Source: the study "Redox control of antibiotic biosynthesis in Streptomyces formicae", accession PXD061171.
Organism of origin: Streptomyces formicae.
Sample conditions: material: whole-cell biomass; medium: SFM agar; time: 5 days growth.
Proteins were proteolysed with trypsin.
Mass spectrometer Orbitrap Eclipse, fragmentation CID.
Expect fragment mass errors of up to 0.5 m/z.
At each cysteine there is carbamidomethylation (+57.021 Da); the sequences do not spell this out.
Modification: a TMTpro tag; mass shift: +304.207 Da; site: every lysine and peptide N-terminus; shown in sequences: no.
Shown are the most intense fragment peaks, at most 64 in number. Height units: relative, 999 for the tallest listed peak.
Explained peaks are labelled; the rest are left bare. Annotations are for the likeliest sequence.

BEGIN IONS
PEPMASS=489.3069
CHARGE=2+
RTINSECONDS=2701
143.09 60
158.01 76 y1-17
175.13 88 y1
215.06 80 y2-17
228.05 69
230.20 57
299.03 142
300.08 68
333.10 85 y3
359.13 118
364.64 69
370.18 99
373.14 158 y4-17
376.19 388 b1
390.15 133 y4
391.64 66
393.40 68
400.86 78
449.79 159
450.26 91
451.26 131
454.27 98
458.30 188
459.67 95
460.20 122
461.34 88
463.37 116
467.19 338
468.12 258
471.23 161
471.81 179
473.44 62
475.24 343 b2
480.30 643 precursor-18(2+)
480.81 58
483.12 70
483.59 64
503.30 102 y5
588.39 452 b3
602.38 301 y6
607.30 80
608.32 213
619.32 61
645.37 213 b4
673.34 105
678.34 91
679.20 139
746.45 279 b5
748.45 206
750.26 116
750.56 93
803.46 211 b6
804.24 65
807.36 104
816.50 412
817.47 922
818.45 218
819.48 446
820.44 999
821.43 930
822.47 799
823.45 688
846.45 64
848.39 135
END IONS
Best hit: AVIGTGR (99%)
Precursor error: +0.2 ppm
Intensity explained: 26%
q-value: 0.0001